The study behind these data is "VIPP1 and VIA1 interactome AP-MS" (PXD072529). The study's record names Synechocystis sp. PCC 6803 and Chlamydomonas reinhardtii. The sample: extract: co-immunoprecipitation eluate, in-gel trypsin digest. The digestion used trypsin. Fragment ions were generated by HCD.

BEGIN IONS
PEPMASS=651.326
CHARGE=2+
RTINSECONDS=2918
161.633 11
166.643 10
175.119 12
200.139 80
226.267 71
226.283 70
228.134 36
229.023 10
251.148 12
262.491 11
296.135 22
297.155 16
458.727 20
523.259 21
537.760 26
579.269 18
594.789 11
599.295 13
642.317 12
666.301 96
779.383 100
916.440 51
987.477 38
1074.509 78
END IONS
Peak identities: 175.119 y1+; 579.269 y4+; 666.301 y5+; 779.383 y6+; 916.440 y7+; 458.727 y7++; 987.477 y8+; 1074.509 y9+; 537.760 y9++; 228.134 b2+; 523.259 b5+; 297.155 b3-H2O+; 200.139 a2+; 642.317 prec-H2O++; 251.148 int(HI); 296.135 int(SAH)
Candidate peptides: {"NISAHISPC(cam)FR": "99%"}
Calculated mass: 1300.6346 Da; Matched intensity: 76%; Bond coverage: 7 of 10; Organism: Chlamydomonas reinhardtii; Order taken from the database: N1-I2, P8-F10